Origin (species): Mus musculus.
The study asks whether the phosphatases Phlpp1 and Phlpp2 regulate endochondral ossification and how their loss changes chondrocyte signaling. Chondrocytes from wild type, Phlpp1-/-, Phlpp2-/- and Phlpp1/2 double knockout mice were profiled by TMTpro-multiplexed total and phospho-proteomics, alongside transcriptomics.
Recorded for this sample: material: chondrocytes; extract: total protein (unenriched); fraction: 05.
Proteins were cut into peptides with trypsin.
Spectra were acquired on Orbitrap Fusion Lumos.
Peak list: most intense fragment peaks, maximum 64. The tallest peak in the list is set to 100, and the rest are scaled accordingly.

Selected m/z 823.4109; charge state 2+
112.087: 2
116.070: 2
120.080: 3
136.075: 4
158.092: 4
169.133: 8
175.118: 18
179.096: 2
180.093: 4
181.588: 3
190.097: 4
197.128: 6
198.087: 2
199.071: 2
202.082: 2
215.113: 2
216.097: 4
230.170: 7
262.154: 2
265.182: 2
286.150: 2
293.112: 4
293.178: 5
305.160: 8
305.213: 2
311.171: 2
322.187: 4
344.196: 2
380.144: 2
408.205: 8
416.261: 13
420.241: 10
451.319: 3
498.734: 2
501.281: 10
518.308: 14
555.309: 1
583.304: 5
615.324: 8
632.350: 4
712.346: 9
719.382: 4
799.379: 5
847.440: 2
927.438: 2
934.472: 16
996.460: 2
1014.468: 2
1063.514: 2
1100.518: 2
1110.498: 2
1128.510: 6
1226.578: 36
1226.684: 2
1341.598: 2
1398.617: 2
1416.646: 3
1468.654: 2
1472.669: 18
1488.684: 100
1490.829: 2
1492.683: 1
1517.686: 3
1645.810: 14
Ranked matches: {"[TMTpro]-DYESQSNPVFR": "99%"}
Chemical formula: C66[13C]7H109N17[15N]2O24 | Monoisotopic mass: 1644.8068 Da | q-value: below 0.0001 | Protein match: Chloride channel CLIC-like protein 1 (Clcc1, Q99LI2) | Residues: 88-98 | Organism: Mus musculus | Neutral mass: 1644.807 Da | Stretches of unproven order: P8-V9
Fragment annotation: 112.087: immonium R-NH3; 120.080: immonium F; 136.075: immonium Y; 158.092: y1-NH3; 169.133: int. PV-CO; 175.118: y1; 197.128: int. PV; 198.087: int. SQ-H2O; 202.082: int. SN; 216.097: int. SQ; 293.112: int. YE; 305.160: y2-NH3; 305.213: cleaved tag; 311.171: int. NPV; 322.187: y2; 344.196: int. PVF; 380.144: int. YES; 420.241: b1; 501.281: y4-NH3; 518.308: y4; 555.309: a2; 583.304: b2; 615.324: y5-NH3; 632.350: y5; 712.346: b3; 719.382: y6; 799.379: b4; 847.440: y7; 927.438: b5; 934.472: y8; 996.460: b6-H2O; 1014.468: b6; 1063.514: y9; 1100.518: a7; 1110.498: b7-H2O; 1128.510: b7; 1226.578: y10; 1645.810: p